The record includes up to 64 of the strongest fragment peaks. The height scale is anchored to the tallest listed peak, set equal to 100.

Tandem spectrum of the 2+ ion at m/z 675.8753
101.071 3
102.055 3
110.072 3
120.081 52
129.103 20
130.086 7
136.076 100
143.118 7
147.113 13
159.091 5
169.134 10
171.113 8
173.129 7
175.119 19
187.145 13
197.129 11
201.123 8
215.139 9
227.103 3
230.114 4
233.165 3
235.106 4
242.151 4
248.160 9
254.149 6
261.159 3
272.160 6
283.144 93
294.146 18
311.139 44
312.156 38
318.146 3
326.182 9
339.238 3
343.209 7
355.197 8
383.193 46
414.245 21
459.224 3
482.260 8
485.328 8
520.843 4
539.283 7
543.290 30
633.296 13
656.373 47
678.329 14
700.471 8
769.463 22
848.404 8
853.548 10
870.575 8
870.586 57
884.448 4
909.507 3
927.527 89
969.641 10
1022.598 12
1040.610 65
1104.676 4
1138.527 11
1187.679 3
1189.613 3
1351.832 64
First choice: YFLGTLIEAPAR (prob. 0.99)
Chemical formula: C64H99N15O17
Mass error: +1.3 ppm
Bond coverage: 9 of 11
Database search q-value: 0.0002
Source protein: Guanine deaminase (Tb05.26C7.180, Q57X48)
Residues: 9-20
Fragment assignments: Y immonium (136.076) | a2 (283.144) | y9 (927.527) | y10 (1040.610) | F immonium (120.081) | y6 (656.373) | b2 (311.139) | y5 (543.290) | y7 (769.463) | y4 (414.245) | y1 (175.119) | internal-TL-CO (187.145) | y10-H2O (1022.598) | internal-TL-H2O (197.129) | y3-NH3 (326.182) | internal-TL (215.139) | internal-LG (171.113) | y3 (343.209) | internal-LG-CO (143.118) | internal-LGT-H2O (254.149) | internal-LGT (272.160) | y11 (1187.679) | internal-FL (261.159) | E immonium (102.055) | internal-FL-CO (233.165)

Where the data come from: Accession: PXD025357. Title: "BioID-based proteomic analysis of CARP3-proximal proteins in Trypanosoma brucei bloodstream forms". Species of origin: Trypanosoma brucei. Recorded for this sample: material: cells; time: bloodstream form. Cleavage enzyme: trypsin. Instrument | Q Exactive. The software merged each recognised isotope cluster into one peak at charge 1.